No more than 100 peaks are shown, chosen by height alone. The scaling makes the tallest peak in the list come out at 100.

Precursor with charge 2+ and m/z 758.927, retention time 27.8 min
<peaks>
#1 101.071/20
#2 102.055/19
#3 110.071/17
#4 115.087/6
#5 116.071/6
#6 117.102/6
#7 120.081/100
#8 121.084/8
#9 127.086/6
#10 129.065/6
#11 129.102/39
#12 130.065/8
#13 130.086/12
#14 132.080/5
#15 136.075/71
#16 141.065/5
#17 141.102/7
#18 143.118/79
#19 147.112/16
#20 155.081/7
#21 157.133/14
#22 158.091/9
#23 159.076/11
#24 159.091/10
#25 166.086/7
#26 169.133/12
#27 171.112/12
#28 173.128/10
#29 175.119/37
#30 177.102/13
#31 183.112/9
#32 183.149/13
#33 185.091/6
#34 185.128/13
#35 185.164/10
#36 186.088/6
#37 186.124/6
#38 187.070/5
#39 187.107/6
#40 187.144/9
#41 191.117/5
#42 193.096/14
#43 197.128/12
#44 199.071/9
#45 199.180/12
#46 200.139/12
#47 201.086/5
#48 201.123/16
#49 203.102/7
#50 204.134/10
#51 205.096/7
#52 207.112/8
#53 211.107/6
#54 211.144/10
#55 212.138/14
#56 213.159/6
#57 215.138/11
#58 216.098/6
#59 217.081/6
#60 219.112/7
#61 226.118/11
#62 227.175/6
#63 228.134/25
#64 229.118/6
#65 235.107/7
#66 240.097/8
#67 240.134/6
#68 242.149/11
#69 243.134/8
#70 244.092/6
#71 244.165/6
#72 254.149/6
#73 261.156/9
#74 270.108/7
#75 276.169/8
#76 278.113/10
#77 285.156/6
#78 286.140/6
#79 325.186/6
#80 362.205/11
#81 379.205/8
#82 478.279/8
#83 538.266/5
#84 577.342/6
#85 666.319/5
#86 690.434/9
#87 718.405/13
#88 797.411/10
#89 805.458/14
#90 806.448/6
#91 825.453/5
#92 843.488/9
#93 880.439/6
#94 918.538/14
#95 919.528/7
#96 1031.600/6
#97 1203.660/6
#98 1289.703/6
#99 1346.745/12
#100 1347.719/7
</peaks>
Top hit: [Carbamidomethyl]-LGGNSLLDLVVFGR (good)
PTMs: carbamidomethylation on the N-terminus; Theoretical neutral mass: 1515.8409 Da; Intensity explained: 31%; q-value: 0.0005; Neutral mass: 1515.839 Da
Peaks accounted for: 120.081 F immonium; 121.084 F immonium iso1; 143.118 a1; 158.091 y1-NH3; 171.112 b1; 175.119 y1; 200.139 a2; 228.134 b2; 285.156 b3; 379.205 y3; 478.279 y4; 577.342 y5; 690.434 y6; 805.458 y7; 918.538 y8; 1289.703 y12; 1346.745 y13

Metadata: The protease used was trypsin. For these measurements the instrument was Q Exactive HF and fragmentation was done by HCD.